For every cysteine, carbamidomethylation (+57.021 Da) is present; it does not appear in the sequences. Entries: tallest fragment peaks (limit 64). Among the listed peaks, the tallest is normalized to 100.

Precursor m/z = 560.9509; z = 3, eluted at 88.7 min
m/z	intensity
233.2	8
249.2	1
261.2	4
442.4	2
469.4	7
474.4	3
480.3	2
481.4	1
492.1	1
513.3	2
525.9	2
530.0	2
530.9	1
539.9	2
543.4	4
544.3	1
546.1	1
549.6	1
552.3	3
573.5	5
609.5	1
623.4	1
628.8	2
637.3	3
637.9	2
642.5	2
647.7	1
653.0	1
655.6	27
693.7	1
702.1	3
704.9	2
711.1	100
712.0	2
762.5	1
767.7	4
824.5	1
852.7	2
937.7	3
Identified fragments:
ion	m/z
a2	233.2
b2	261.2
y13^3	474.4
y11^2	573.5
y12^2	637.3
y13-H2O^2	702.1
y13^2	711.1
Matches:
1) FIFQSAEELGHGAFK: highly likely
Mods: none
Formula: C79H113N19O22
Monoisotopic mass: 1679.8308 Da
Error: +0.1 ppm
Share of listed intensity explained: 59%
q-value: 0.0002
Protein: Peptidase M20/M25/M40 family protein (NWMN_2230, A0A0H3KA43)
Position in protein: 121-135
Species: Staphylococcus aureus
Stretches of unproven order: F1-I2, S5-K15

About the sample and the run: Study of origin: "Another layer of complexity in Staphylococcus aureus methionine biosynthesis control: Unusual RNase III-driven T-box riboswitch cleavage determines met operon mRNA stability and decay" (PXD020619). Derived from Staphylococcus aureus subsp. aureus str. Newman. The sample: strain: Newman; material: cells; medium: chemically defined medium without methionine; treatment: methionine addition after methionine deprivation; dose: 10 mM methionine; time: 240 min after methionine addition; method: Orbitrap Elite, label-free. Proteins were proteolysed with trypsin. Precursors were fragmented using CID. Low-resolution MS/MS; allow 0.5 m/z on fragment masses.